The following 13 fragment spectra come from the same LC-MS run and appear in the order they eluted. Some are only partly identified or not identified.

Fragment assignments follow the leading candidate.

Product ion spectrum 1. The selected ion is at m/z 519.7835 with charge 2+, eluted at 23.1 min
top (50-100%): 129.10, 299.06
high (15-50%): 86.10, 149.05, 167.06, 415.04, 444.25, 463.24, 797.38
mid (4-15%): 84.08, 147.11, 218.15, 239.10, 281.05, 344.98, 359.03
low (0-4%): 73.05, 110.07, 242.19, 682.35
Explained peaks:
y1 147.11
y2 218.15
y4 444.25
y6 682.35
y7 797.38
y8(2+) 463.24
b2 242.19
y1-H2O 129.10
imm K-NH3 84.08
imm L/I 86.10
imm H 110.07
Top candidate: IKDTHPEAK (confident, 99%)
Modified residues: none
Molecular formula: C45H75N13O15
Explained intensity: 49%
Observed mass: 1037.552 Da
Order taken from the database: T4-H5, P6-E7

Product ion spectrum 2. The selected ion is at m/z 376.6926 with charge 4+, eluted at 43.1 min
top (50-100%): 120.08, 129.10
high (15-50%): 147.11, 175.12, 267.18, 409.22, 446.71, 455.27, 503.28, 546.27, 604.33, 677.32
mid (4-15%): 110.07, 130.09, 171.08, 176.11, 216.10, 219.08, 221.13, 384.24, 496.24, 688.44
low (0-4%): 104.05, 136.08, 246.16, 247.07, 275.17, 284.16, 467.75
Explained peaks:
y1 175.12
y2 246.16
y3 409.22
y4 546.27
y5 677.32
y7(2+) 446.71
y8(2+) 496.24
imm M 104.05
imm H 110.07
imm Y 136.08
Top candidate: AKAGANVSQMHYAR (confident, 99%)
Modified residues: none
Molecular formula: C63H102N22O19S
Explained intensity: 27%
Observed mass: 1502.741 Da
Order taken from the database: A1-N6, S8-Q9

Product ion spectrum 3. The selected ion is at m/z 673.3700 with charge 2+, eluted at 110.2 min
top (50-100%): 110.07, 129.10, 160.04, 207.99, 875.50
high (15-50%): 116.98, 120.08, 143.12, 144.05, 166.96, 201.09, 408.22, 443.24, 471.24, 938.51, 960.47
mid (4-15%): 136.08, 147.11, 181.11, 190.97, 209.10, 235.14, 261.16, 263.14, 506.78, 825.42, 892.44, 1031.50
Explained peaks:
y1 147.11
y2 261.16
y3 408.22
y8 875.50
y9(2+) 506.78
b2 263.14
b4 471.24
b8 825.42
b9 938.51
y1-H2O 129.10
a2 235.14
a4 443.24
imm H 110.07
imm F 120.08
imm Y 136.08
Top candidate: VYAHPSGLIFNK (probable, 90%)
Modified residues: none
Molecular formula: C64H96N16O16
Explained intensity: 50%
Observed mass: 1344.725 Da
Order taken from the database: V1-Y2, P5-L8

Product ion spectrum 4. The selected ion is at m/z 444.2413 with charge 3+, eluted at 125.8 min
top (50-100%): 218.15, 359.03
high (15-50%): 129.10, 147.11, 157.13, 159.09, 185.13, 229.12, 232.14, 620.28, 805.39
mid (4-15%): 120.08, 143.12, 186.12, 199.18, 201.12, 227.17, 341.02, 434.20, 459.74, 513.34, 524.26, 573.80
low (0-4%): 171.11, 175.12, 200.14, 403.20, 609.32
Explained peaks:
y1 175.12
y2 232.14
y4 434.20
y5 620.28
y7 805.39
y7(2+) 403.20
y8(2+) 459.74
y9(2+) 524.26
y10(2+) 573.80
y11(2+) 609.32
b2 185.13
a2 157.13
imm W 159.09
Top candidate: LAVEIGKWSDGR (possible, 50%) or LAVELGKWSDGR (possible, 50%)
Leucine and isoleucine cannot be told apart here.
Observed mass: 1329.702 Da

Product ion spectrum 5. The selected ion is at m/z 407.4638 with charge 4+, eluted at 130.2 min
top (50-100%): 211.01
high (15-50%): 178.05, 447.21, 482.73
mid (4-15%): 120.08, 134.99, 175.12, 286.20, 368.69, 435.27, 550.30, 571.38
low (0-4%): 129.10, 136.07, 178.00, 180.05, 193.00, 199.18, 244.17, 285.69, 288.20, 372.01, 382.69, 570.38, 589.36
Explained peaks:
y1 175.12
y2 288.20
y3 435.27
y4 550.30
b7(2+) 382.69
b8(2+) 447.21
b9(2+) 482.73
imm F 120.08
Top candidate: HGGRENLEAIDFIR (probable, 95%) or HGGRENLEAIDFLR (unlikely, 5%)
Leucine and isoleucine cannot be told apart here.
Modified residues: none
Molecular formula: C70H111N23O22
Explained intensity: 30%
Observed mass: 1625.826 Da
Order taken from the database: H1-L7

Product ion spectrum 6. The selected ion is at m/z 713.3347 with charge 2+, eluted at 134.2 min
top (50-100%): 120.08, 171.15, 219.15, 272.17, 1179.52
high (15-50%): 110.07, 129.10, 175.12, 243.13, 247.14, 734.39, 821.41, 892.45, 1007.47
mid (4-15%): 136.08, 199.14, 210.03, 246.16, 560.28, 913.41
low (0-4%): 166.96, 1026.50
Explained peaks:
y1 175.12
y2 272.17
y6 734.39
y7 821.41
y8 892.45
y9 1007.47
y11 1179.52
b2 247.14
a2 219.15
int LE 243.13
imm F 120.08
imm Y 136.08
Top candidate: VFGDDASGYLEPR (confident, 99%)
Modified residues: none
Molecular formula: C63H92N16O22
Explained intensity: 72%
Observed mass: 1424.655 Da
Order taken from the database: V1-F2, G3-D4, G8-E11

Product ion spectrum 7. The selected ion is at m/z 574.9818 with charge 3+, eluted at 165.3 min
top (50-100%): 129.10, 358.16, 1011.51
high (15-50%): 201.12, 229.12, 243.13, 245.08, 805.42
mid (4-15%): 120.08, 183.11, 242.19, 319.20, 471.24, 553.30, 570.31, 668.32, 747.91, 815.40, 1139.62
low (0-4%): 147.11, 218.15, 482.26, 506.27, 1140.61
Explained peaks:
y1 147.11
y2 218.15
y3 319.20
y4 482.26
y5 553.30
y6 668.32
y7 815.40
y9 1011.51
y9(2+) 506.27
y10 1139.62
y10(2+) 570.31
y13(2+) 747.91
y14(2+) 805.42
b2 229.12
b3 358.16
b4 471.24
y1-H2O 129.10
a2 201.12
int IK 242.19
int EL 243.13
int DE 245.08
imm F 120.08
Top candidate: IDELIKPVFDAYTAK (confident, 99%)
Modified residues: none
Molecular formula: C81H127N17O24
Explained intensity: 98%
Observed mass: 1721.924 Da
Order taken from the database: P7-V8

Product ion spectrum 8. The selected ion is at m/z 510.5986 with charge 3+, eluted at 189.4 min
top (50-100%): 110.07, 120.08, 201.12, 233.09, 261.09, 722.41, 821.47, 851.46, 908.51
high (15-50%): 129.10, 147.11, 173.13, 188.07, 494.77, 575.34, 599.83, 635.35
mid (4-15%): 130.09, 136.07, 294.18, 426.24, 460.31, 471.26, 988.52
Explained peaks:
y1 147.11
y2 294.18
y7 851.46
y7(2+) 426.24
y8 988.52
y8(2+) 494.77
y10(2+) 599.83
y11(2+) 635.35
b2 261.09
y1-H2O 129.10
y1-NH3 130.09
a2 233.09
imm H 110.07
imm F 120.08
Top candidate: MEAPIHPFAELFK (confident, 99%)
Modified residues: none
Molecular formula: C73H108N16O18S
Explained intensity: 54%
Observed mass: 1528.774 Da
Order taken from the database: M1-E2, P4-I5, P7-L11

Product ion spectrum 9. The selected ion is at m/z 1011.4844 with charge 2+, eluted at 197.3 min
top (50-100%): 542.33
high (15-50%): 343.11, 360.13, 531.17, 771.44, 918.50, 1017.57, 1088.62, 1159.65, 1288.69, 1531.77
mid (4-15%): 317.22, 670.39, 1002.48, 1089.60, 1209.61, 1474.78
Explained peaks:
y3 317.22
y5 542.33
y7 670.39
y8 771.44
y9 918.50
y10 1017.57
y11 1088.62
y12 1159.65
y13 1288.69
y14 1474.78
y15 1531.77
b3 360.13
b3-NH3 343.11
b5-NH3 531.17
p-H2O(2+) 1002.48
Top candidate: QAC[+57.0215]MGWEAAVFTGAPQLGK (confident, 99%)
Modified residues: carbamidomethylation on C3
Molecular formula: C89H136N24O26S2
Explained intensity: 96%
Observed mass: 2020.954 Da
Order taken from the database: Q1-C3, G13-A14, P15-Q16, L17-K19

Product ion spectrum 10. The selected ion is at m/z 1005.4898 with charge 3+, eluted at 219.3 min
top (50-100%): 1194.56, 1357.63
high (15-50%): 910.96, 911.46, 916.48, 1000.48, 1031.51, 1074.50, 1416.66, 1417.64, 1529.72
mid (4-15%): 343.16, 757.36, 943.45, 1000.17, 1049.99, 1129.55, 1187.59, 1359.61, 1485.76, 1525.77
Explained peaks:
y8 916.48
y9 1031.51
y10 1194.56
y11 1357.63
y19(2+) 1129.55
b3 343.16
b6 757.36
b8 943.45
b9 1074.50
b10 1187.59
b12 1416.66
b13 1529.72
b15(2+) 910.96
b17(2+) 1049.99
b15(2+) 13C 911.46
Top candidate: ARDLWDSVMINDLKYYDGSVQQIER (probable, 90%)
Modified residues: none
Molecular formula: C132H204N36O43S
Explained intensity: 86%
Observed mass: 3013.448 Da
Order taken from the database: A1-D3, L4-D6, S7-V8, N11-D12, G18-R25

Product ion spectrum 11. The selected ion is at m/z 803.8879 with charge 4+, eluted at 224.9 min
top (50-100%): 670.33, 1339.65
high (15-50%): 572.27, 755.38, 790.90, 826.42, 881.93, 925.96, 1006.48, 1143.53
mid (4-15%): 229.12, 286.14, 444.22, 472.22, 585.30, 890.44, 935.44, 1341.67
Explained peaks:
y7 935.44
y8 1006.48
y9 1143.53
y9(2+) 572.27
y11 1339.65
y11(2+) 670.33
y13(2+) 755.38
y14(2+) 790.90
y15(2+) 826.42
y16(2+) 890.44
y17(2+) 925.96
b2 229.12
b3 286.14
b4 472.22
b5 585.30
y16-NH3(2+) 881.93
a4 444.22
Top candidate: VEGWLGDYWQQAQAAGIPVHAEFEAFHR (probable, 90%)
Modified residues: none
Molecular formula: C149H206N40O41
Explained intensity: 98%
Observed mass: 3211.522 Da
Order taken from the database: V1-E2, G6-Q11, G16-I17, P18-V19, E22-R28

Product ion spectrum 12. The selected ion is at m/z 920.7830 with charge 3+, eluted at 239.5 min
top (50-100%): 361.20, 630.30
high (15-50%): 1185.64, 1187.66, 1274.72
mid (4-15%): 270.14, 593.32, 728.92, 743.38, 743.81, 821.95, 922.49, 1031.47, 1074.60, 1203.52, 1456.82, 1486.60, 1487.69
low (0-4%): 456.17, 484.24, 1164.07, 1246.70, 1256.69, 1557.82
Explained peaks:
y2 361.20
y5 630.30
y6 743.38
y8 1031.47
y10 1203.52
y13(2+) 743.81
b10 1074.60
b11 1187.66
b12 1274.72
b15 1557.82
b3-H2O 270.14
b12-H2O 1256.69
int PDAGD 456.17
Top candidate: SSLFALLRGELSPDAGDC[+57.0215]QLPGDWR (probable, 90%)
Modified residues: carbamidomethylation on C18
Molecular formula: C120H186N34O39S
Explained intensity: 75%
Observed mass: 2759.327 Da
Order taken from the database: S1-E10, P13-A15, G16-D17, C18-Q19, P21-D23, W24-R25

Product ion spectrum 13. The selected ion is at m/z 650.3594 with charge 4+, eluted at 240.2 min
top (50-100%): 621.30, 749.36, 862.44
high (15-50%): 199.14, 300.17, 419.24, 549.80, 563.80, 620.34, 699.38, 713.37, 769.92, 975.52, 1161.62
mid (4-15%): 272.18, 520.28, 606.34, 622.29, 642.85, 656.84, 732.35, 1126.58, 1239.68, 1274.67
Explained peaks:
y3 419.24
y5 621.30
y6 749.36
y7 862.44
y8 975.52
y9 1161.62
y10 1274.67
b2 199.14
y6-NH3 732.35
int IW-CO 272.18
int IW 300.17
int PSVHV 520.28
Top candidate: VVPSVHVSKDYIIWLLQSDLMR (probable, 90%)
Modified residues: none
Molecular formula: C120H192N30O32S
Explained intensity: 66%
Observed mass: 2597.408 Da
Order taken from the database: P3-I12, S18-D19, L20-R22

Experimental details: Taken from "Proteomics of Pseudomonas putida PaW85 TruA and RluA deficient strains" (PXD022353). This sample is of Pseudomonas putida KT2440 origin. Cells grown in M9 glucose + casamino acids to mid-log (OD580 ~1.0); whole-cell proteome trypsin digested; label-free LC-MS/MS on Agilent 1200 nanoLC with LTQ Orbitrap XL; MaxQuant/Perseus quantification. Digest: trypsin. Source instrument: LTQ Orbitrap XL.